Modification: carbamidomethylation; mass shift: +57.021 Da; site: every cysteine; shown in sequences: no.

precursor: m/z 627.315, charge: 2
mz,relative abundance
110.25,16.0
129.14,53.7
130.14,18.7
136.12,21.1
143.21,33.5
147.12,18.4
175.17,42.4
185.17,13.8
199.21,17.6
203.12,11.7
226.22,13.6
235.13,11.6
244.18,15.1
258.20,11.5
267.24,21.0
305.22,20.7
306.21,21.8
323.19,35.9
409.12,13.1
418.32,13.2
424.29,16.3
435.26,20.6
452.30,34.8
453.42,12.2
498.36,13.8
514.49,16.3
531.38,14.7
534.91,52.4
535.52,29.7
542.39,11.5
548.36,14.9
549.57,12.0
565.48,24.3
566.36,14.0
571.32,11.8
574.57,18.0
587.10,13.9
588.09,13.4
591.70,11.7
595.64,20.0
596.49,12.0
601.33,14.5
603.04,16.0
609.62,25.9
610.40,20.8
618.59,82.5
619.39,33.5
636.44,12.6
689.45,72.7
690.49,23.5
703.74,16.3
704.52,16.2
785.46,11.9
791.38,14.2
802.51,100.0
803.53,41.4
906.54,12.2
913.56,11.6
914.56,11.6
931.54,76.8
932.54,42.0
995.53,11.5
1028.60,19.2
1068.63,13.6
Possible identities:
1. ANHEIASLQDR, very high
Theoretical neutral mass: 1252.6160 Da
Cleavages seen: 8 of 10
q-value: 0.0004
Protein's organism: Exaiptasia diaphana
Observed mass: 1252.615 Da
Fragment ions:
* 175.17 = y1
* 418.32 = y3
* 531.38 = y4
* 689.45 = y6
* 802.51 = y7
* 931.54 = y8
* 1068.63 = y9
* 534.91 = y9^2
* 323.19 = b3
* 452.30 = b4
* 565.48 = b5
* 636.44 = b6
* 601.33 = y5-17
* 785.46 = y7-17
* 913.56 = y8-18
* 914.56 = y8-17
* 305.22 = b3-18
* 306.21 = b3-17
* 435.26 = b4-17
* 548.36 = b5-17
* 424.29 = a4
* 618.59 = precursor-18^2
* 110.25 = immonium H
* 453.42 = b4 iso1
* 690.49 = y6 iso1
* 803.53 = y7 iso1
* 932.54 = y8 iso1

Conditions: The biological material was derived from Exaiptasia diaphana. The sample: material: host tissue fraction (symbionts removed). Digestion protease: trypsin. Acquisition: HCD on Orbitrap Fusion Lumos. Low-resolution MS/MS; allow 0.5 m/z on fragment masses.